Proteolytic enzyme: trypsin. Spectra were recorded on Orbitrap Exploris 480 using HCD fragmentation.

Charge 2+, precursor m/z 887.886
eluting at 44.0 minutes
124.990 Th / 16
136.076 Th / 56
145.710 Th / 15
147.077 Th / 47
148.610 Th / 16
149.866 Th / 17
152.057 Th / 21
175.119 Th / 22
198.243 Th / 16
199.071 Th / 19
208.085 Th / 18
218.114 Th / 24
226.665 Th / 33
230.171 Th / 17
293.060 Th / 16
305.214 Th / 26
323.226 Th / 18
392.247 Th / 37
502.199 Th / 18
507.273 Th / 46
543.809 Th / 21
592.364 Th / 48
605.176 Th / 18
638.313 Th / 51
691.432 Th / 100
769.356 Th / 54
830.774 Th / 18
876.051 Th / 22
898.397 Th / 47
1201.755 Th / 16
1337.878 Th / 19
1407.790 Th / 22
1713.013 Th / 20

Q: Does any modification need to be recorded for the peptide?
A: Yes. On the peptide: a TMTpro tag on the N-terminus.

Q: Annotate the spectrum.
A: y_1 = 147.077, y_2 = 218.114, b_1 = 392.247, b_2 = 507.273, b_3 = 638.313, b_4 = 769.356, b_5 = 898.397, cleaved tag = 305.214

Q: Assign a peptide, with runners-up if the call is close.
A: (+304.21)-SDMMEENIDTSAQ (99%)

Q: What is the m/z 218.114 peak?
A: The signal at m/z 218.114 is annotated y_2: the last 2 residues (AQ), charge 1+.

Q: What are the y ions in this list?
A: y1 and y2.

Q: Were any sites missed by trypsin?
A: No, none.

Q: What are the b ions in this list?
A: b1, b2, b3, b4 and b5.